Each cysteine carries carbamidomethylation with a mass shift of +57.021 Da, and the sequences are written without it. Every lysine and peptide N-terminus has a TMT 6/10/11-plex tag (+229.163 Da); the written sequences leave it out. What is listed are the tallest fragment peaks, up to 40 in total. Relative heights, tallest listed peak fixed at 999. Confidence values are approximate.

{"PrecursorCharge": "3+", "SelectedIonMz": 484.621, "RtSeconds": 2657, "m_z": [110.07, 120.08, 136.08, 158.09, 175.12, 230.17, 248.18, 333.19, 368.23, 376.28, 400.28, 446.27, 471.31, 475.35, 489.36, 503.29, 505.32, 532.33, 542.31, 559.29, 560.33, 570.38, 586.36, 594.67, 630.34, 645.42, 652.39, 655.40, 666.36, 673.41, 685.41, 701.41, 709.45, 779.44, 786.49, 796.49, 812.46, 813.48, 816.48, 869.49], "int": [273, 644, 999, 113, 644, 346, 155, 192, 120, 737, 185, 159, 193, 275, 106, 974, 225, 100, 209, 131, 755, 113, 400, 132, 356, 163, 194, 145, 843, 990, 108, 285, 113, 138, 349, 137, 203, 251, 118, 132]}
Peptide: ATGTLLYGLASR
Confidence: 99%
Molecular formula: C62[13C]4H111N16[15N]O19
Calculated mass: 1450.8347 Da
Bonds covered: 7 of 11
Observed mass: 1450.841 Da
Order taken from the database: A1-T4, A10-S11
Fragment ions: 136.08 immonium Y | 158.09 y1-NH3 | 175.12 y1 | 230.17 cleaved tag | 333.19 y3 | 446.27 y4 | 503.29 y5 | 532.33 a4 | 542.31 b4-H2O | 560.33 b4 | 645.42 a5 | 655.40 b5-H2O | 666.36 y6 | 673.41 b5 | 779.44 y7 | 786.49 b6

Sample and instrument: The sample analysed here came from Rattus norvegicus. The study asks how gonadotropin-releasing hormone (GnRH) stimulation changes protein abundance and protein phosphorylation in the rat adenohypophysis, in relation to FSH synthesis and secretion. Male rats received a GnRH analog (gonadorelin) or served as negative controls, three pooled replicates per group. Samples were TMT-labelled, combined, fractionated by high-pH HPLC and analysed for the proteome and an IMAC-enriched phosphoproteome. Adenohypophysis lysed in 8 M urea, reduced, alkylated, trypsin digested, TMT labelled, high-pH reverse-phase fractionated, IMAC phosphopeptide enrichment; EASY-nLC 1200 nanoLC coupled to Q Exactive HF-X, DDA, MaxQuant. Experimental condition: material: adenohypophysis; multiplexed conditions: negative control and GnRH (gonadorelin) treated. Protease: trypsin. For these spectra the fragmentation method was HCD.